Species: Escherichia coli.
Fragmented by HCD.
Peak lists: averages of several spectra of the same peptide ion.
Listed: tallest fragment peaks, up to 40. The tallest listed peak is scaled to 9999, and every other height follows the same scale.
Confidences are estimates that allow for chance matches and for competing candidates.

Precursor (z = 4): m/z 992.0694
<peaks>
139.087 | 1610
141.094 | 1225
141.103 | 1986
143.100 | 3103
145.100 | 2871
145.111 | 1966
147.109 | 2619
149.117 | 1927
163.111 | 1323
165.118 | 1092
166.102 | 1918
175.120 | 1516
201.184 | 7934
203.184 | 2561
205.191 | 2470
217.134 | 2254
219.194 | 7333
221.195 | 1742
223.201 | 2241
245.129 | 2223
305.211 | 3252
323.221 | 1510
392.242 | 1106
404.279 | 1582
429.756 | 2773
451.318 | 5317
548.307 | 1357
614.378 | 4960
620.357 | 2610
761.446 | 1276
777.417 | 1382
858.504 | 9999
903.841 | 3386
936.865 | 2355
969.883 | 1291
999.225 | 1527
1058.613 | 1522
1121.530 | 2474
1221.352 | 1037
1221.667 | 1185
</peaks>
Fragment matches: 451.318 (y1), 614.378 (y2), 761.446 (y3), 858.504 (y4), 429.756 (y4²⁺), 1058.613 (y6), 392.242 (b1), 620.357 (b3), 1121.530 (b7), 777.417 (b8²⁺), 903.841 (b16³⁺), 936.865 (b17³⁺), 969.883 (b18³⁺), 305.211 (tag ion)
Candidate: [iTRAQ8plex]-SIDEQEDK[iTRAQ8plex]PLK[iTRAQ8plex]VEGIDVVSLPFYK[iTRAQ8plex]
Match probability: 0.90
Calculated monoisotopic mass: 3964.2484 Da
Intensity explained: 42%
Bonds covered: 11 of 23
Protein match: tRNA sulfurtransferase (thiI, P77718)
Residues: 415-438
Species: Escherichia coli